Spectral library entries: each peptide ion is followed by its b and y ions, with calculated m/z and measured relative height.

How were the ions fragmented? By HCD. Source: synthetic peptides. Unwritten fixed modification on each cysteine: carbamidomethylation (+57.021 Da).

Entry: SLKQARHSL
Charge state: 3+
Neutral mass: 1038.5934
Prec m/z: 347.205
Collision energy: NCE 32
110.071:304 [Imm-H] 132.102:268 [y1] 201.123:172 [b2] 219.134:186 [y2] 329.218:24 [b3] 342.711:33 [b6(2+)] 356.193:257 [y3] 356.198:257 [y6(2+)] 411.241:247 [b7(2+)] 420.246:376 [y7(2+)]
454.757:38 [b8(2+)] 457.277:32 [b4] 476.788:32 [y8(2+)] 512.294:85 [y4] 583.331:558 [y5] 684.415:73 [b6] 711.390:999 [y6] 839.485:59 [y7]

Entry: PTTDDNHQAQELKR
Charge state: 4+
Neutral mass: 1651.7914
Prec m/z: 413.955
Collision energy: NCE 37
175.119:999 [y1] 199.108:196 [b2] 208.653:160 [y3(2+)] 300.155:22 [b3] 303.214:623 [y2] 337.189:43 [y8(3+)] 372.722:54 [y6(2+)] 375.204:20 [y9(3+)] 391.159:42 [b7(2+)] 415.182:79 [b4]
416.298:603 [y3] 436.751:33 [y7(2+)] 455.188:141 [b8(2+)] 485.571:12 [y12(3+)] 490.707:46 [b9(2+)] 505.281:226 [y8(2+)] 530.209:74 [b5] 545.341:510 [y4] 562.302:93 [y9(2+)] 619.815:88 [y10(2+)]
644.252:29 [b6] 673.399:402 [y5] 677.329:147 [y11(2+)] 727.853:63 [y12(2+)] 744.436:823 [y6] 781.311:47 [b7] 872.495:526 [y7] 1009.554:86 [y8]

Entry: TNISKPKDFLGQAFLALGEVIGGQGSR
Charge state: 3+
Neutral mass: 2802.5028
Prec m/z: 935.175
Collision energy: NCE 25
175.119:49 [y1] 216.098:534 [b2] 262.151:21 [y2] 319.172:98 [y3] 329.182:230 [b3] 387.217:11 [y8(2+)] 416.214:173 [b4] 447.231:47 [y4] 504.252:253 [y5] 536.791:23 [y11(2+)]
544.309:72 [b5] 561.274:656 [y6] 572.309:36 [y12(2+)] 572.822:15 [b10(2+)] 628.852:14 [y13(2+)] 665.362:39 [b12(2+)] 674.358:465 [y7] 700.880:111 [b13(2+)] 702.386:46 [y14(2+)] 773.426:271 [y8]
774.414:284 [b14(2+)] 801.934:21 [y16(2+)] 830.444:22 [y17(2+)] 830.956:274 [b15(2+)] 866.475:507 [b16(2+)] 884.484:29 [b8] 902.469:246 [y9] 923.017:389 [b17(2+)] 951.528:89 [b18(2+)] 959.490:999 [y10]
1016.049:142 [b19(2+)] 1065.583:156 [b20(2+)] 1072.575:401 [y11] 1122.125:103 [b21(2+)] 1130.608:66 [y22(2+)] 1143.612:351 [y12] 1144.636:214 [b10] 1150.636:976 [b22(2+)] 1238.171:31 [y24(2+)] 1256.696:124 [y13]
1329.716:22 [b12] 1400.753:22 [b13] 1403.764:84 [y14] 1474.801:25 [y15]

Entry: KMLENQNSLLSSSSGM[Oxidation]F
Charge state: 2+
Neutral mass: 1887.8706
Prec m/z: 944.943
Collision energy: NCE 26
313.122:47 [y2] 370.143:26 [y3] 457.175:24 [y4] 502.269:16 [b4] 544.207:29 [y5] 631.239:37 [y6] 718.271:69 [y7] 744.371:10 [b6] 831.355:47 [y8] 862.403:36 [b16(2+)]
945.446:999 [b8] 1058.530:50 [b9] 1171.614:76 [b10] 1258.646:28 [b11] 1345.678:21 [b12] 1519.742:11 [b14]

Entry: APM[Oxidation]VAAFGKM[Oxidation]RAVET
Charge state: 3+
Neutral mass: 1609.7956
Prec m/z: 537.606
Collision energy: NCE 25
120.066:191 [y1] 169.097:242 [b2] 249.108:54 [y2] 316.133:113 [b3] 415.201:108 [b4] 425.726:29 [y7(2+)] 454.237:71 [y8(2+)] 486.238:76 [b5] 527.771:92 [y9(2+)] 557.275:90 [b6]
563.290:134 [y10(2+)] 575.315:28 [y5] 596.802:29 [b11(2+)] 598.808:526 [y11(2+)] 632.320:36 [b12(2+)] 648.342:679 [y12(2+)] 681.855:148 [b13(2+)] 704.344:37 [b7] 721.860:999 [y13(2+)] 722.350:796 [y6]
746.376:237 [b14(2+)] 761.365:29 [b8] 770.387:235 [y14(2+)] 850.445:15 [y7] 907.467:35 [y8] 1054.535:12 [y9]

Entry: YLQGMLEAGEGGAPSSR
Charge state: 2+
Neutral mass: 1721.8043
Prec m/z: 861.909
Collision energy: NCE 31
175.119:61 [y1] 262.151:38 [y2] 277.155:195 [b2] 349.183:26 [y3] 405.213:129 [b3] 446.236:572 [y4] 462.235:139 [b4] 517.273:253 [y5] 574.294:108 [y6] 593.275:88 [b5]
631.316:556 [y7] 706.359:37 [b6] 723.836:46 [y15(2+)] 760.358:174 [y8] 780.378:6 [y16(2+)] 817.380:894 [y9] 835.402:34 [b7] 888.417:999 [y10] 906.439:9 [b8] 963.460:9 [b9]
1017.460:965 [y11] 1092.503:8 [b10] 1130.544:774 [y12] 1261.584:175 [y13] 1277.583:8 [b13] 1318.606:639 [y14] 1446.664:117 [y15]

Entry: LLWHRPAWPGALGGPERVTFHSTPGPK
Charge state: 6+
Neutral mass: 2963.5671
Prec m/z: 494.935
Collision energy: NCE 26
147.113:23 [y1] 227.175:32 [b2] 244.166:16 [y2] 301.187:6 [y3] 353.711:7 [b5(2+)] 354.199:13 [b8(3+)] 362.193:70 [y7(2+)] 398.240:55 [y4] 405.558:21 [b10(3+)] 413.255:9 [b3]
435.727:12 [y8(2+)] 437.756:31 [b7(2+)] 484.925:68 [y13(3+)] 486.251:24 [y9(2+)] 499.287:17 [y5] 503.932:85 [y14(3+)] 522.939:999 [y15(3+)] 530.796:291 [b8(2+)] 537.297:24 [b15(3+)] 550.314:8 [b4]
560.634:323 [y16(3+)] 579.322:25 [b9(2+)] 584.313:130 [y17(3+)] 586.320:81 [y6] 603.320:71 [y18(3+)] 607.833:374 [b10(2+)] 613.836:11 [y11(2+)] 635.671:21 [y19(3+)] 643.351:384 [b11(2+)] 665.367:20 [b18(3+)]
678.357:13 [y12(2+)] 723.378:28 [y7] 726.883:21 [y13(2+)] 755.394:29 [y14(2+)] 783.905:131 [y15(2+)] 840.447:11 [y16(2+)] 870.447:13 [y8] 874.505:15 [b7] 1060.584:23 [b8]

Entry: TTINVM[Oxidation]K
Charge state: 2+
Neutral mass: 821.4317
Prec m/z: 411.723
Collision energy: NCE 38
147.113:770 [y1] 203.103:591 [b2] 294.148:999 [y2] 393.217:331 [y3] 507.260:771 [y4] 620.344:257 [y5]

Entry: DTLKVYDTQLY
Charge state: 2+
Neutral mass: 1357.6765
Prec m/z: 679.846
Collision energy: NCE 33
182.081:999 [y1] 217.082:531 [b2] 295.165:761 [y2] 330.166:126 [b3] 360.700:16 [b6(2+)] 418.213:74 [b7(2+)] 423.224:18 [y3] 458.261:211 [b4] 468.737:264 [b8(2+)] 515.266:24 [y8(2+)]
524.271:56 [y4] 532.767:22 [b9(2+)] 557.329:731 [b5] 589.309:160 [b10(2+)] 720.393:445 [b6] 835.420:683 [b7] 901.430:47 [y7] 936.467:179 [b8] 1064.526:411 [b9] 1142.609:16 [y9]
1177.610:26 [b10]